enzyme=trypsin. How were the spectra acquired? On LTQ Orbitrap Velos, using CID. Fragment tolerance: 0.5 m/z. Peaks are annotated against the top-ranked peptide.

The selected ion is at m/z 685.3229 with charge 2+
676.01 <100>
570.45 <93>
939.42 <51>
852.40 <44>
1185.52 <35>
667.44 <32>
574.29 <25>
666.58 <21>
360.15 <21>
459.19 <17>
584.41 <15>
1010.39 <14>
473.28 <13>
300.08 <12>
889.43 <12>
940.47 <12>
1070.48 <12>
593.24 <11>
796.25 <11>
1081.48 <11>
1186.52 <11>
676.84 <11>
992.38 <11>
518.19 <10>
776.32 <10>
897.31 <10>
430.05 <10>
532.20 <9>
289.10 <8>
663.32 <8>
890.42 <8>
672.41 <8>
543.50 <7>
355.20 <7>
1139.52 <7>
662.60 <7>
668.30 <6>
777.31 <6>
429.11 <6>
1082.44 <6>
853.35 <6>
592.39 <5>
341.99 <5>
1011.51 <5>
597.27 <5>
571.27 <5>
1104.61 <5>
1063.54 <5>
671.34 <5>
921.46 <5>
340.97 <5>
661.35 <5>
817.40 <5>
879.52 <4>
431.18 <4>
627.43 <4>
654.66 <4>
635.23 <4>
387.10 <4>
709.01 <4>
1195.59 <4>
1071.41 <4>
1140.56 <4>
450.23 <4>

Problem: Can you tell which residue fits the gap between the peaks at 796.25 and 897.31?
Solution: Gap 101.06: threonine (T), residue mass 101.05.

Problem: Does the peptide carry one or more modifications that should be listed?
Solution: No.

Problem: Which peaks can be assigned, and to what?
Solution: {"289.10": "y2", "300.08": "b3", "360.15": "y3", "431.18": "b4", "473.28": "y4", "518.19": "b5", "574.29": "y5", "584.41": "y10-18^2+", "593.24": "y10^2+", "663.32": "b6-18", "671.34": "y6-18", "676.01": "parent-18^2+", "796.25": "b7", "852.40": "y7", "853.35": "y7 M+1", "897.31": "b8", "921.46": "y8-18", "939.42": "y8", "940.47": "y8 M+1", "992.38": "b9-18", "1010.39": "b9", "1011.51": "b9 M+1", "1063.54": "b10-18", "1070.48": "y9", "1071.41": "y9 M+1", "1081.48": "b10", "1082.44": "b10 M+1", "1185.52": "y10", "1186.52": "y10 M+1", "1195.59": "b11"}

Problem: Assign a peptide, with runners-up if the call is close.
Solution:
* AIDMSYDTLANR	0.99

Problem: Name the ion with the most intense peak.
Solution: m/z: 676.01 | Ion: parent-18^2+ | Description: the whole peptide after loss of water

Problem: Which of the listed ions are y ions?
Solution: y2, y3, y4, y5, y7, y8, y9 and y10.

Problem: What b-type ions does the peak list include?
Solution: b3, b4, b5, b7, b8, b9, b10 and b11.

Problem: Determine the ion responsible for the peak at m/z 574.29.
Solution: The peak at m/z 574.29 comes from y5, that is, the last 5 residues (TLANR), charge 1+.